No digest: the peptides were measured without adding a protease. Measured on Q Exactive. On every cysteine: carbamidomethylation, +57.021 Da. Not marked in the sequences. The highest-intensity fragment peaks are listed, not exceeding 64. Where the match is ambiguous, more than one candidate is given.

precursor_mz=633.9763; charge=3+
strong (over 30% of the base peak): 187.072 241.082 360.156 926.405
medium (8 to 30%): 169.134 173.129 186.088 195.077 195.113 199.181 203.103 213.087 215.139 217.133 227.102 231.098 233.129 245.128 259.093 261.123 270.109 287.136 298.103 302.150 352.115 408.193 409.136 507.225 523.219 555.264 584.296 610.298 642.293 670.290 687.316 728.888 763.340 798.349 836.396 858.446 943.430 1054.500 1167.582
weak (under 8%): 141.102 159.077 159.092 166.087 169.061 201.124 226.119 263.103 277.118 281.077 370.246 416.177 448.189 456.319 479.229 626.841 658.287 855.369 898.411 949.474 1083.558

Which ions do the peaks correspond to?
mz,ion
261.123,b2+
408.193,b3+
523.219,b4+
670.290,b5+
798.349,b6+
855.369,b7+
926.405,b8+
1054.500,b9+
1167.582,b10+
584.296,b10++
187.072,y2-H2O+
233.129,a2+
642.293,a5+
898.411,a8+
287.136,internal TGQ
360.156,internal PFD
370.246,internal GAKI
416.177,internal TGQE
456.319,internal KIIT
507.225,internal PFDF

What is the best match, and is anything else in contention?
YPFDFQGAKIITGQEEG - very strong

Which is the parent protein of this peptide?
Ectonucleoside triphosphate diphosphohydrolase 1 (Entpd1, P55772, Mus musculus), residues 159 to 175.

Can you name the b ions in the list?
b2, b3, b4, b5, b6, b7, b8, b9 and b10.

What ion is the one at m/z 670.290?
m/z 670.290 is labelled b5+, which refers to the first 5 residues (YPFDF), charge 1+.

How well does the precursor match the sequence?
Theoretical m/z 633.9756; mass error +1.1 ppm.